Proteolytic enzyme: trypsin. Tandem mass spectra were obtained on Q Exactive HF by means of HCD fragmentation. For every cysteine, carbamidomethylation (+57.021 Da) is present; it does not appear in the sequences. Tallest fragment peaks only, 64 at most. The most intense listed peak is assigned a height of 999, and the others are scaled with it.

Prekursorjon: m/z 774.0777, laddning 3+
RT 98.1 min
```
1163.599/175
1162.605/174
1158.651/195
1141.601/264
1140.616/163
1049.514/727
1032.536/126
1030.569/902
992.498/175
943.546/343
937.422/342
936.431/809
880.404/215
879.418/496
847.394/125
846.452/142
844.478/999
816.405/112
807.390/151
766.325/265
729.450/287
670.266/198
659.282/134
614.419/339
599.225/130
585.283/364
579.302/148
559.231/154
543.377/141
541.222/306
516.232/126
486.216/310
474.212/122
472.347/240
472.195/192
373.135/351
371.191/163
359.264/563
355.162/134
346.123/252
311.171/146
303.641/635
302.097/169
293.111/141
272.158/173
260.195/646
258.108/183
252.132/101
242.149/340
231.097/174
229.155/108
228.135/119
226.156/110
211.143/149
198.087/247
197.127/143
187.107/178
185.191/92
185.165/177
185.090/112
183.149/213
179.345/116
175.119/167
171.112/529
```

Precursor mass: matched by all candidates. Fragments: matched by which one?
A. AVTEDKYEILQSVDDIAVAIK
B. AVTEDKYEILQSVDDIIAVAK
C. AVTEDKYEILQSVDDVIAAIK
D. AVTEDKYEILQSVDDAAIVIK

Option D: AVTEDKYEILQSVDDAAIVIK. b and y ion matches: 14 for A, 13 for B, 14 for C and 17 for D.

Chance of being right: 99%
Peak identities: 844.478 is y8, 1030.569 is y10, 936.431 is b8, 1049.514 is b9, 260.195 is y2, 359.264 is y3, 171.112 is b2, 373.135 is DDAA internal, 943.546 is y9, 242.149 is LQ internal, 614.419 is y6, 729.450 is y7, 1141.601 is y11-NH3, 346.123 is TED internal, 472.347 is y4, 1158.651 is y11, 258.108 is DAA internal, 187.107 is SV internal, 1163.599 is b10 isotope, 231.097 is TE internal, 1162.605 is b10, 272.158 is b3, 302.097 is DDA internal, 1140.616 is y11-H2O, 371.191 is DAAI internal, 807.390 is b7, 293.111 is YE internal, 543.377 is y5, 516.232 is b5